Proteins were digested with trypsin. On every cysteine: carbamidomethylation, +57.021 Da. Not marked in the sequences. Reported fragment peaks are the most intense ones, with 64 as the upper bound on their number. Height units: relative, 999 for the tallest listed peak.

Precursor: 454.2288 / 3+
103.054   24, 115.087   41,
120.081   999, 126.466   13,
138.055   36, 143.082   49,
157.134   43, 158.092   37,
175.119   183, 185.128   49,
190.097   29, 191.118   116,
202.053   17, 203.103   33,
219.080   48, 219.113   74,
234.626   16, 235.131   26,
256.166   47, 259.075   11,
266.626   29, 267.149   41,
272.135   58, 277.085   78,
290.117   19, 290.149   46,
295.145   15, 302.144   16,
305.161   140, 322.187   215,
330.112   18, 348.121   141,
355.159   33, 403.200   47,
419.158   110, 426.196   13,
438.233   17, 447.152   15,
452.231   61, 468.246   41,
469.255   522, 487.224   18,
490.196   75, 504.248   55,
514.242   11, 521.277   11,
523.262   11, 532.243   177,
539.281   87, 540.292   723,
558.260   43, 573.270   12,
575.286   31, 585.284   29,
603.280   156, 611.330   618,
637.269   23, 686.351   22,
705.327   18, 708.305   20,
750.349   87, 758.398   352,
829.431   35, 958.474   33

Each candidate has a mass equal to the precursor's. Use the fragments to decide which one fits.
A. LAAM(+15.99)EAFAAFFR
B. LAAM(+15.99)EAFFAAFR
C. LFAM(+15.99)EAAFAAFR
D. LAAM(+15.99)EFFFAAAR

Pick A, LAAM(+15.99)EAFAAFFR. b and y ions that find a matching peak: 15 for A, 12 for B, 4 for C and 7 for D.

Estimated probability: 0.99
Peak labels:
115.087: internal-AA-CO
120.081: imm F
143.082: internal-AA
157.134: a2
158.092: y1-NH3
175.119: y1
185.128: b2
191.118: internal-AF-CO
219.080: internal-AM(+15.99)
219.113: internal-AF
235.131: y3++
256.166: b3
259.075: internal-M(+15.99)E-H2O
267.149: internal-FF-CO
277.085: internal-M(+15.99)E
290.117: internal-AAM(+15.99)
290.149: internal-AFA
295.145: internal-FF
305.161: y2-NH3
322.187: y2
330.112: internal-AM(+15.99)E-H2O
348.121: internal-AM(+15.99)E
403.200: b4
419.158: internal-AAM(+15.99)E
452.231: y3-NH3
468.246: b5-CH4SO
469.255: y3
504.248: a5
523.262: y4-NH3
532.243: b5
539.281: b6-CH4SO
540.292: y4
575.286: a6
603.280: b6
611.330: y5
686.351: b7-CH4SO
750.349: b7
758.398: y6
829.431: y7
958.474: y8